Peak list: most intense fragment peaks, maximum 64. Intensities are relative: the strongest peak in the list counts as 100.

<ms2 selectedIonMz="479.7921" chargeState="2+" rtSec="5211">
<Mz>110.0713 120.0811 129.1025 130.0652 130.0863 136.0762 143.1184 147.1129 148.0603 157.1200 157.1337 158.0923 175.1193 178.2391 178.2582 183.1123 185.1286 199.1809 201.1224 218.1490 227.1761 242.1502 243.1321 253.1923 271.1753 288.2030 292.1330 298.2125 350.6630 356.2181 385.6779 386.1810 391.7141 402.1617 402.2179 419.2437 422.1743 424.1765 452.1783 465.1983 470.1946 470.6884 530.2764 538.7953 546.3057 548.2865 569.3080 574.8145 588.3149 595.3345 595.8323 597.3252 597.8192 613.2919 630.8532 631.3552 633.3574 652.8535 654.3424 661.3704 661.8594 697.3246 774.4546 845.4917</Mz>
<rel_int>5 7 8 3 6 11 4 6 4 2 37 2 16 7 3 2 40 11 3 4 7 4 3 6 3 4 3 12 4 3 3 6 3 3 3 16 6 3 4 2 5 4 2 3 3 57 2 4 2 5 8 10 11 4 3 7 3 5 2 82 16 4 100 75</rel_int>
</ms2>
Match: IALLEMIR
Assignment confidence: low, 50%
Close rivals: LALLEMIR (low, 50%)
These differ only by I and L, which have the same mass.
Observed mass: 957.570 Da
Labelled peaks under the best match:
157.1337	a2
158.0923	y1-NH3
175.1193	y1
185.1286	b2
199.1809	internal-LL-CO
227.1761	internal-LL
243.1321	internal-LE
271.1753	y2-NH3
288.2030	y2
298.2125	b3
356.2181	internal-LLE
402.2179	y3-NH3
419.2437	y3
530.2764	y4-H2O
548.2865	y4
661.3704	y5
774.4546	y6
845.4917	y7

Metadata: Organism: Moorella thermoacetica ATCC 39073. The sample: strain: ATCC 39073. Protease: trypsin. Spectra were recorded on Orbitrap Fusion Lumos using HCD fragmentation.